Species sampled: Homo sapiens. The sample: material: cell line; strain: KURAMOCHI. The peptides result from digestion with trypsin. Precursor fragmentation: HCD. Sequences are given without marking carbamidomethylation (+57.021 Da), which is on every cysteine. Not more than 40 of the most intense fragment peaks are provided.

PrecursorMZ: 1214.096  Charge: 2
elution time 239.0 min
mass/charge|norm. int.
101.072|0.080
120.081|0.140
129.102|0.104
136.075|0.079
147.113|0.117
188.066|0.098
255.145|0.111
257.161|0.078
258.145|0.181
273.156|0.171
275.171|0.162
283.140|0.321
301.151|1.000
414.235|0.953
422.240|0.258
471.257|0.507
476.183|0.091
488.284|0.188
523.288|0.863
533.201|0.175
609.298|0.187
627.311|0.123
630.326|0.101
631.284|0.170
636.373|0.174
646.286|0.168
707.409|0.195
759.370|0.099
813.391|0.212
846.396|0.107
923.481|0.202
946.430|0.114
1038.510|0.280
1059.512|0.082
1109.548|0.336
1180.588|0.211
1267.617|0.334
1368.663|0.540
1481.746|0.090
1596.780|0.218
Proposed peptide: (+43.01)-GSLLGCSIDITSAADSEAITFQK - confident
Formula: C102H167N27O39S
Calculated monoisotopic mass: 2426.1635 Da
Intensity explained: 86%
Protein match: Calpain-2 catalytic subunit (CAPN2, P17655)
Position in protein: 235-257
Observed mass: 2426.177 Da
Order not fixed by the main ion series: G1-S2, S7-I8, S16-E17
Fragment assignments: 101.07 immonium Q | 120.08 immonium F | 129.10 y1-18 | 147.11 y1 | 188.07 b2 | 257.16 y2-18 | 258.15 y2-17 | 273.16 a3 | 275.17 y2 | 283.14 b3-18 | 301.15 b3 | 414.24 b4 | 422.24 y3 | 471.26 b5 | 476.18 int(CSID) | 523.29 y4 | 631.28 b6 | 636.37 y5 | 707.41 y6 | 813.39 b8-18 | 923.48 y8 | 946.43 b9 | 1038.51 y9 | 1059.51 b10 | 1109.55 y10 | 1180.59 y11 | 1267.62 y12 | 1368.66 y13 | 1481.75 y14 | 1596.78 y15